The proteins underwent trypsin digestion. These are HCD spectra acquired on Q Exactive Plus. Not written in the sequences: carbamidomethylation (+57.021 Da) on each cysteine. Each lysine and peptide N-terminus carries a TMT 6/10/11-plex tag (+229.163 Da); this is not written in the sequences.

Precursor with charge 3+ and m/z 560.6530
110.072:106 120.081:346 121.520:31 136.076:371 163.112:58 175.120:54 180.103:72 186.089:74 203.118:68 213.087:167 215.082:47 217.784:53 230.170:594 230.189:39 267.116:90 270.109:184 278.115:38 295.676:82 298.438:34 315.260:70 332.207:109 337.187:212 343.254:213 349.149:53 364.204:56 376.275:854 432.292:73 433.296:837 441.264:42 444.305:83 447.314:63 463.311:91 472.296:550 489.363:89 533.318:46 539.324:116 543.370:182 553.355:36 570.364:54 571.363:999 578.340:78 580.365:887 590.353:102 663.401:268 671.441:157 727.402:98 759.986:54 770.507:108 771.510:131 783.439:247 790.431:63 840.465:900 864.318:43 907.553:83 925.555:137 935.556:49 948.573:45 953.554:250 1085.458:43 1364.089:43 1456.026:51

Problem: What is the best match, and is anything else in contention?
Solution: LEVPDGLM(ox)FGK
How sure: 0.99

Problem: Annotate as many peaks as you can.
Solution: imm F = 120.08, internal PD = 213.09, intact tag = 230.17, internal PDG = 270.11, a1 = 315.26, y4-64(2+) = 332.21, b1 = 343.25, y4(2+) = 364.20, y1 = 376.28, y2 = 433.30, a2 = 444.31, b2 = 472.30, a3 = 543.37, b3-18 = 553.36, b3 = 571.36, y3 = 580.37, y4-64 = 663.40, y4 = 727.40, b5 = 783.44, b6 = 840.47, a7 = 925.56, b7 = 953.55

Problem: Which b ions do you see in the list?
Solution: b1, b2, b3, b5, b6 and b7.

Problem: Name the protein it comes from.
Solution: CD166 antigen (ALCAM, P42292), residues 51 to 61.

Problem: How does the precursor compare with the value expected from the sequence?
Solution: From the calculated m/z, 560.6529, an error of +0.1 ppm follows.

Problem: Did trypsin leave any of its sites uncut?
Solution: No, none.